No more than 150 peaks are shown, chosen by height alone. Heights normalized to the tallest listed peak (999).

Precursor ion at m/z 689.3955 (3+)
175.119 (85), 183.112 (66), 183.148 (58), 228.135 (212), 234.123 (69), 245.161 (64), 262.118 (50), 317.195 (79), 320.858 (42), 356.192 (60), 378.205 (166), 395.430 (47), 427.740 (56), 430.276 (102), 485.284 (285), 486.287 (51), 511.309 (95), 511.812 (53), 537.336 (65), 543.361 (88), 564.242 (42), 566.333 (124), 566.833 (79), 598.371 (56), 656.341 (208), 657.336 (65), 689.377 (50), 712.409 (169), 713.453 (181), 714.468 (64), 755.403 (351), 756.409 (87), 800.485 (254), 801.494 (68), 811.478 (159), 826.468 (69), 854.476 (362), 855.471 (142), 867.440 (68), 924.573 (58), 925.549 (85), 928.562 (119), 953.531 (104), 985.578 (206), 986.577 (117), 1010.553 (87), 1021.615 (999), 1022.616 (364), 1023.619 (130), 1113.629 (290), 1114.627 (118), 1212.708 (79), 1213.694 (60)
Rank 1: DRSPTVVVVGAGQSGLIIAAR
Certainty: very high
Elemental formula: C89H156N28O28
Theoretical neutral mass: 2065.1644 Da
Explained intensity: 46%
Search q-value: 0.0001
Taxon: Aspergillus brasiliensis
Residues whose order the peaks leave open: D1-V6, G15-L16
Peak annotations: 175.119 y1, 317.195 y3, 430.276 y4, 543.361 y5, 713.453 y7, 800.485 y8, 928.562 y9, 985.578 y10, 1113.629 y12, 1212.708 y13, 656.341 b6, 755.403 b7, 378.205 b7²⁺, 854.476 b8, 427.740 b8²⁺, 953.531 b9, 1010.553 b10, 925.549 a9, 756.409 b7 13C, 801.494 y8 13C, 986.577 y10 13C, 1114.627 y12 13C
Likely interfering peptide: AGVQPLVNLPGVGR (2+), giving 228.135 b3, 356.192 b4, 485.284 y5, 566.333 b6, 712.409 y7, 811.478 y8, 1021.615 y10

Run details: The specimen is from Aspergillus brasiliensis CBS 101740. Sample details: strain: CBS 101740; material: conidia; treatment: untreated control; dose: 0 J/cm2. The peptides result from digestion with trypsin. Acquisition instrument: Q Exactive HF.